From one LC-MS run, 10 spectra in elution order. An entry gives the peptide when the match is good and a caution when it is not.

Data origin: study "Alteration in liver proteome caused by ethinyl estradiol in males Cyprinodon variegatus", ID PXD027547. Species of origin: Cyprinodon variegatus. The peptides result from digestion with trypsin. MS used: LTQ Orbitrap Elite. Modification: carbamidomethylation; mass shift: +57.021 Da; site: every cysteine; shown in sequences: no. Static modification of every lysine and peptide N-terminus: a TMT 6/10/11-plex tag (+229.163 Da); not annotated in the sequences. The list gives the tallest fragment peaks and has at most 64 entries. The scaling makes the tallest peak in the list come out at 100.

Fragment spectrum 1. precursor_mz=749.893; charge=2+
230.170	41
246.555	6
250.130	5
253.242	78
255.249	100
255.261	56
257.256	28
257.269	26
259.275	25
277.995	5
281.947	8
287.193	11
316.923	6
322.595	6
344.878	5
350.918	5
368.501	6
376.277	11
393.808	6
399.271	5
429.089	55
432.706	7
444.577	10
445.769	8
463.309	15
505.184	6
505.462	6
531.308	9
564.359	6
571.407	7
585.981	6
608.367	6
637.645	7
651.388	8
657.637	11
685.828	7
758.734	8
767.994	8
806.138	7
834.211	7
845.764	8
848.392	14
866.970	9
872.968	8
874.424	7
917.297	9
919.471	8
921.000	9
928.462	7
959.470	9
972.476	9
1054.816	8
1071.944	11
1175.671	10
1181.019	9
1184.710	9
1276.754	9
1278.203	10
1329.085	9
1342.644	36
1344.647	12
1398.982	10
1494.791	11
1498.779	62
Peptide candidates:
1. GGNTSSDSTSK (confidence 0.90)
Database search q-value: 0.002
Taxon: Cyprinodon variegatus
Measured neutral mass: 1497.771 Da
Stretches of unproven order: G2-D7
Fragment annotation:
230.170  tag ion
287.193  b1
376.277  y1
463.309  y2
564.359  y3
651.388  y4
848.392  b7
1498.779  p

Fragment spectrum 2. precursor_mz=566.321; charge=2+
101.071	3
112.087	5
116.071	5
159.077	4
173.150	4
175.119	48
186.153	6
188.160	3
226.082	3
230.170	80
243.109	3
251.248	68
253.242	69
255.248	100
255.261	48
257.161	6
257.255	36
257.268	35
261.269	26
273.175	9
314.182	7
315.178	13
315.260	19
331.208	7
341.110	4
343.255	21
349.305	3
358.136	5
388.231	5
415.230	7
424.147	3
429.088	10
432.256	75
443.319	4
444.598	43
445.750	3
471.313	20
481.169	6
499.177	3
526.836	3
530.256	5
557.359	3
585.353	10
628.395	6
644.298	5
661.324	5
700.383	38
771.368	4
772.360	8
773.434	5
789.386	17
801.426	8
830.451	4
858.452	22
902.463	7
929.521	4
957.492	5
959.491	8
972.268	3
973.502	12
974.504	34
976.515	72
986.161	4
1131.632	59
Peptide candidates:
1. IQNDTGVR (confidence 0.99)
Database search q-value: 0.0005
Measured neutral mass: 1130.627 Da
Stretches of unproven order: none
Fragment annotation:
101.071  imm Q
112.087  imm R-NH3
175.119  y1
230.170  tag ion
257.161  y2-NH3
314.182  y3-NH3
315.260  a1
331.208  y3
343.255  b1
358.136  int(QND)
415.230  y4-NH3
432.256  y4
443.319  a2
471.313  b2
530.256  y5-NH3
557.359  a3
585.353  b3
644.298  y6-NH3
661.324  y6
700.383  b4
771.368  y7-H2O
772.360  y7-NH3
773.434  a5
789.386  y7
801.426  b5
830.451  a6
858.452  b6
1131.632  p

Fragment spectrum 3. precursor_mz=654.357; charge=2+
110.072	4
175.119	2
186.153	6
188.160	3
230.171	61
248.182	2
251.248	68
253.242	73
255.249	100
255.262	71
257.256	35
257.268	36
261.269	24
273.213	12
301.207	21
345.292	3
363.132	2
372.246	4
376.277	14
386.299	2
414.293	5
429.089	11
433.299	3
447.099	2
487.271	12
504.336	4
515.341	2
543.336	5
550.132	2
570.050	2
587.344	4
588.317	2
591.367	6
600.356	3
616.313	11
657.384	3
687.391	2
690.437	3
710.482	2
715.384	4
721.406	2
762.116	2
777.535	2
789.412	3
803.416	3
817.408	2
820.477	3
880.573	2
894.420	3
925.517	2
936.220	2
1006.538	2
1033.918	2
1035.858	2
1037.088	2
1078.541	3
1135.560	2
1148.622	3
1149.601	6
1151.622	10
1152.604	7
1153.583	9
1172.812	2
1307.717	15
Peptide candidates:
1. ALENCDK (confidence 0.90)
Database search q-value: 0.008
Measured neutral mass: 1306.699 Da
Stretches of unproven order: none
Fragment annotation:
230.171  tag ion
273.213  a1
301.207  b1
376.277  y1
386.299  a2
414.293  b2
515.341  a3
543.336  b3
657.384  b4
789.412  a5
817.408  b5
894.420  y5
Apparently also in the isolation window: AADEVSAGK, charge 2, m/z 653.38; its peaks: b2 372.246, y2 433.299, b3 487.271, y3 504.336, y4 591.367, b4 616.313, y5 690.437, b5 715.384

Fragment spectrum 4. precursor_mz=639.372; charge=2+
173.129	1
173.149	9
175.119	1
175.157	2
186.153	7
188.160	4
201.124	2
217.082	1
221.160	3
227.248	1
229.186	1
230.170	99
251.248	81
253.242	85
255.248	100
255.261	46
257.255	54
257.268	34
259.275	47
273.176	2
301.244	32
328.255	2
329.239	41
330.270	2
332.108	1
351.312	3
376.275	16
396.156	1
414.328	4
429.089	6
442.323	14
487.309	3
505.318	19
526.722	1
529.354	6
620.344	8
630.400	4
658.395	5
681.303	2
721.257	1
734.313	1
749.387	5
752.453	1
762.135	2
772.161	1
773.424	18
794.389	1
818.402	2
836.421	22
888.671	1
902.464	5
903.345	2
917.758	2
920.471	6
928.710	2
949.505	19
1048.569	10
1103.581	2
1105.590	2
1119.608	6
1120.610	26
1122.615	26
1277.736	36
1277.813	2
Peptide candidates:
1. VISEDEK (confidence 0.65)
2. VLSEDEK (confidence 0.30)
Measured neutral mass: 1276.729 Da
Fragment annotation, taking the likeliest candidate:
230.170  tag ion
301.244  a1
329.239  b1
332.108  int(SED)
376.275  y1
414.328  a2
442.323  b2
487.309  y2-H2O
505.318  y2
529.354  b3
620.344  y3
630.400  a4
658.395  b4
749.387  y4
773.424  b5
818.402  y5-H2O
836.421  y5
902.464  b6
949.505  y6
1277.736  p

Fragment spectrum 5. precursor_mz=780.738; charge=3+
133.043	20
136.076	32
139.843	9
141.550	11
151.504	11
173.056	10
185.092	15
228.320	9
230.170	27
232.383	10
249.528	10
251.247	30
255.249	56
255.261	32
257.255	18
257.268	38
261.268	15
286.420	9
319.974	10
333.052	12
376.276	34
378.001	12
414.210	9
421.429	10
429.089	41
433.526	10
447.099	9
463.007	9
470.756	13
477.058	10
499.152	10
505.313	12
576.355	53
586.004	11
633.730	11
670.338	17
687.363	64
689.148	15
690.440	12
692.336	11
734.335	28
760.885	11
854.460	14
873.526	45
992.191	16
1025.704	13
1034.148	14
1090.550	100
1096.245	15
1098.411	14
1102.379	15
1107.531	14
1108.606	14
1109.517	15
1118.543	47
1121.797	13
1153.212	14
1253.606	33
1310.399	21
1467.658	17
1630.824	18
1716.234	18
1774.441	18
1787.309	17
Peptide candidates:
1. REGDIASCYADPSLAEK (confidence 0.90)
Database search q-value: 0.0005
Taxon: Cyprinodon variegatus
Measured neutral mass: 2339.192 Da
Stretches of unproven order: R1-D4, I5-C8, Y9-D11, P12-L14
Fragment annotation:
133.043  imm C(cam)
136.076  imm Y
230.170  tag ion
376.276  y1
470.756  b7-H2O²⁺
505.313  y2
576.355  y3
670.338  b4-NH3
687.363  b4
734.335  b11²⁺
854.460  b6-NH3
873.526  y6
1090.550  a8
1118.543  b8
1467.658  b11

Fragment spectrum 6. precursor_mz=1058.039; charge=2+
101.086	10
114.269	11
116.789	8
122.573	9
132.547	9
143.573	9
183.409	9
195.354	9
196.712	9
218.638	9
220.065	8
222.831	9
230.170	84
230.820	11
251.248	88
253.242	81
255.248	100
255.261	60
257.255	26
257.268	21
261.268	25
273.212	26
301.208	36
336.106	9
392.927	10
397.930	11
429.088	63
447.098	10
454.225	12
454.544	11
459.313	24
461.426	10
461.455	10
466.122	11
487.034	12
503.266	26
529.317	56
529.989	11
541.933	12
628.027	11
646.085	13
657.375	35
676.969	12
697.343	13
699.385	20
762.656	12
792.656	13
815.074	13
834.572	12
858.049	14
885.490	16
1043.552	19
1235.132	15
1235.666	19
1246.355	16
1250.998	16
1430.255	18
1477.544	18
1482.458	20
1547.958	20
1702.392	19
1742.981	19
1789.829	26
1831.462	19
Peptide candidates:
1. ALDQLDGTQYEEM[Oxidation]K (confidence 0.90)
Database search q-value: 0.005
Taxon: Cyprinodon variegatus
Measured neutral mass: 2114.063 Da
Stretches of unproven order: L2-D3, L5-D6, G7-T8, Q9-K14
Fragment annotation:
230.170  tag ion
273.212  a1
301.208  b1
459.313  y2-CH4SO
529.317  b3
657.375  b4
885.490  b6
1043.552  b8

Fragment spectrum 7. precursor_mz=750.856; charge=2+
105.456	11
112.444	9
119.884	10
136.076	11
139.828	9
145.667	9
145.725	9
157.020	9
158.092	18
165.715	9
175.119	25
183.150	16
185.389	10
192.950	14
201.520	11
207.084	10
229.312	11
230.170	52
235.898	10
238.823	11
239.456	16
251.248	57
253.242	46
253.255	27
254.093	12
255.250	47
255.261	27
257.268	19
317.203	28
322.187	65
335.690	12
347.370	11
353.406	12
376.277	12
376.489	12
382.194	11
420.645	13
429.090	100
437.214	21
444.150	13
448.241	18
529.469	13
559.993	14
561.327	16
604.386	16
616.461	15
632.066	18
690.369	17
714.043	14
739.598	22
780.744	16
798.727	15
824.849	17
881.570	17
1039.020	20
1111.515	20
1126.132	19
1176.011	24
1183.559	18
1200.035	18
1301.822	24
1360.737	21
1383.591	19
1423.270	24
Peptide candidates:
1. SMIECVDDFR (confidence 0.99)
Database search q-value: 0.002
Taxon: Cyprinodon variegatus
Measured neutral mass: 1499.697 Da
Stretches of unproven order: C5-D7
Fragment annotation:
158.092  y1-NH3
175.119  y1
230.170  tag ion
317.203  b1
322.187  y2
437.214  y3
448.241  b2
561.327  b3
690.369  b4

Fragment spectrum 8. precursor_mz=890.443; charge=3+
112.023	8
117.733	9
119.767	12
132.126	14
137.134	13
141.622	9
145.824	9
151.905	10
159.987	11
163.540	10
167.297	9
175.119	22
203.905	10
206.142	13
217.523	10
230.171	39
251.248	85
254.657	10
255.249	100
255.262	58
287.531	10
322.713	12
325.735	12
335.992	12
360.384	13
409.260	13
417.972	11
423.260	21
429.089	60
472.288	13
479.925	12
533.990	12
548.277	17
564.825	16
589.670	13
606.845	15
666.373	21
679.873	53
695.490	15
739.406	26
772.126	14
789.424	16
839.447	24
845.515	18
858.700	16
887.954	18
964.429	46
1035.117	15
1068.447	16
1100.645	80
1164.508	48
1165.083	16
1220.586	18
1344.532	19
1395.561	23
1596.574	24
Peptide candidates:
1. EKEPWTEFAESAEEGNTTR (confidence 0.90)
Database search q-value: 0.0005
Taxon: Cyprinodon variegatus
Measured neutral mass: 2668.307 Da
Stretches of unproven order: E1-E3, P4-W5, T6-E7, A9-E10, S11-E14, G15-T18
Fragment annotation:
175.119  y1
230.171  tag ion
423.260  b3²⁺
548.277  y5
564.825  b5²⁺
679.873  b7²⁺
845.515  b3
887.954  b11-H2O²⁺
964.429  y9
1164.508  y11

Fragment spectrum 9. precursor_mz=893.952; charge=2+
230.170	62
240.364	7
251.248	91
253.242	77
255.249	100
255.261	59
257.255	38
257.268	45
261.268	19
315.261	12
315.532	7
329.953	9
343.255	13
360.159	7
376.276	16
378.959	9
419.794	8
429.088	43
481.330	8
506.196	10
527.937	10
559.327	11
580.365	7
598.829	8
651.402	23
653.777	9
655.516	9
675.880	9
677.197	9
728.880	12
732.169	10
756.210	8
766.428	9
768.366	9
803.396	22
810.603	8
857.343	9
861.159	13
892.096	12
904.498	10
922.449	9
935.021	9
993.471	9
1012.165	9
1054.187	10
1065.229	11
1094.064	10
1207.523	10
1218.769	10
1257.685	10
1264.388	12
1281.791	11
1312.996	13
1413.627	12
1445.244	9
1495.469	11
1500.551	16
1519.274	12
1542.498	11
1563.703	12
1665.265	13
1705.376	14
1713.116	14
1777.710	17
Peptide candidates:
1. LTDEDMSDAGFK (confidence 0.90)
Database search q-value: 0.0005
Measured neutral mass: 1785.889 Da
Stretches of unproven order: T2-D3, E4-D5, M6-S7, G10-F11
Fragment annotation:
230.170  tag ion
315.261  a1
343.255  b1
376.276  y1
559.327  b3
580.365  y3
651.402  y4
766.428  y5
803.396  b5
1207.523  b9

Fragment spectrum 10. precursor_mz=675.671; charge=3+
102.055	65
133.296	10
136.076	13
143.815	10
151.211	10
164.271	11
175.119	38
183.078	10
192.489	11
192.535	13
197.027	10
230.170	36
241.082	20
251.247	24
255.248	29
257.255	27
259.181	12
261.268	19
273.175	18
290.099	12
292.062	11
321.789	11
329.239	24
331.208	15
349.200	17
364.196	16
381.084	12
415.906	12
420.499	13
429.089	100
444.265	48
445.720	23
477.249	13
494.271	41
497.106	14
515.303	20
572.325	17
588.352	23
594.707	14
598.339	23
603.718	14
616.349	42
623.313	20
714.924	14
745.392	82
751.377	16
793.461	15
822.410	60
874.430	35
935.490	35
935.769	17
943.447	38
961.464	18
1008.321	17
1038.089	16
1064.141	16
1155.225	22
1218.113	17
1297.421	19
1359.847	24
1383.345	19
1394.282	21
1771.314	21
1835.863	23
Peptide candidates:
1. VDATEESELAQEYGVR (confidence 0.99)
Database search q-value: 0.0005
Taxon: Cyprinodon variegatus
Measured neutral mass: 2023.991 Da
Stretches of unproven order: G14-V15
Fragment annotation:
102.055  imm E
136.076  imm Y
175.119  y1
230.170  tag ion
329.239  b1
331.208  y3
444.265  b2
477.249  y4-NH3
494.271  y4
515.303  b3
588.352  a4
598.339  b4-H2O
616.349  b4
623.313  y5
745.392  b5
751.377  y6
822.410  y7
874.430  b6
935.490  y8
943.447  b7-H2O
961.464  b7